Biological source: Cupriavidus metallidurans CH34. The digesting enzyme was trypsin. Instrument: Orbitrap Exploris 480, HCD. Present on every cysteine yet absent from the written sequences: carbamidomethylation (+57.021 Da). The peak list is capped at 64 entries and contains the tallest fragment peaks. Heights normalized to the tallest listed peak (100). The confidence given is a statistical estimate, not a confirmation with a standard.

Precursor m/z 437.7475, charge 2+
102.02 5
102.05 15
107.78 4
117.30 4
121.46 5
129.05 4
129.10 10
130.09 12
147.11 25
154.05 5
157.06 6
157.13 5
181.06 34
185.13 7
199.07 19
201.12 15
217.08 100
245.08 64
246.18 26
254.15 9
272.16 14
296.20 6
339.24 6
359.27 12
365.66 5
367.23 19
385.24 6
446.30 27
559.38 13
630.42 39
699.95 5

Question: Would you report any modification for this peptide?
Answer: No.

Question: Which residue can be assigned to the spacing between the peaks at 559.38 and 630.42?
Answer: For a gap of 71.04, the match is alanine (A), with residue mass 71.04.

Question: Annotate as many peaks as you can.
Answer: 102.05 -> E immonium, 129.10 -> y1-H2O, 130.09 -> y1-NH3, 147.11 -> y1, 157.13 -> internal AL-CO, 185.13 -> internal AL, 201.12 -> internal LS, 217.08 -> a2, 245.08 -> b2, 246.18 -> y2, 254.15 -> internal ALS-H2O, 272.16 -> internal ALS, 359.27 -> y3, 385.24 -> internal ALSL, 446.30 -> y4, 559.38 -> y5, 630.42 -> y6

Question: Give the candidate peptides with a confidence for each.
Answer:
1) DEALSLVK - 99%

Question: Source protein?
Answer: Large ribosomal subunit protein uL1 (rplA, Q1LI17), residues 24 to 31.